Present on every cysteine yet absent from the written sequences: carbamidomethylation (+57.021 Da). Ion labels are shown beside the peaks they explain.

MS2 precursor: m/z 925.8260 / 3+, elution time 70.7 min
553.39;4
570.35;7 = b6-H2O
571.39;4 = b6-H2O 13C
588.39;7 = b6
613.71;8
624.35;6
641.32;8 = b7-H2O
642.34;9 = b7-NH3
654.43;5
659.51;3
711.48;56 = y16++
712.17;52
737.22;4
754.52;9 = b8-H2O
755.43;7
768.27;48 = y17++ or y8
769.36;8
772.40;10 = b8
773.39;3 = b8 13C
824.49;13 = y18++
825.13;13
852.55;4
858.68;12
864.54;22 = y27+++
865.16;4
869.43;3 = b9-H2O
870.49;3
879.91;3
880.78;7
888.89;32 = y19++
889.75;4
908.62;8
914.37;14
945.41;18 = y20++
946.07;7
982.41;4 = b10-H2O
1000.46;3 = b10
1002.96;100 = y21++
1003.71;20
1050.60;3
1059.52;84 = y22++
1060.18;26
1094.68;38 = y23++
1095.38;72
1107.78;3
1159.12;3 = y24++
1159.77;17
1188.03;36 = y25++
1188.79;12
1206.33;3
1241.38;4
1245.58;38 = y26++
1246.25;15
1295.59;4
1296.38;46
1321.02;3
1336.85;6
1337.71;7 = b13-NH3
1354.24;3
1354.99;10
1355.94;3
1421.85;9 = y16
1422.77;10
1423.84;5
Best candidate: GQTDGEAIDLQLIPVGSGAGKPGAVEPAK
Conf.: very strong, 99%
Mods: none | Chemical formula: C120H199N33O42 | Calculated monoisotopic mass: 2774.4450 Da | Matched intensity: 56% | Bonds covered: 11 of 28 | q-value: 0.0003 | From protein: Tyrosinase (GGE66_006743, A0A7W7E3W6) | Taxon: Rhizobium leguminosarum | Residues whose order the peaks leave open: G1-Q2, P14-K29

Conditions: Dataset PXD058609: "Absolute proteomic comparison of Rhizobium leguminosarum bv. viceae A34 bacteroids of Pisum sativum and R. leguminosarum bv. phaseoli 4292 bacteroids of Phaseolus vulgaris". Bacteroid proteomes of near isogenic Rhizobium leguminosarum strains were compared between pea nodules (bv. viciae A34) and common bean nodules (bv. phaseoli 4292). Absolute protein abundance was measured with a Hi3 spike-in standard, using three biological replicates each run three times. Protein cleavage by trypsin. Mass spectrometer: LTQ Orbitrap. Fragmentation method: CID. Fragment masses are of low resolution, good to about 0.5 m/z.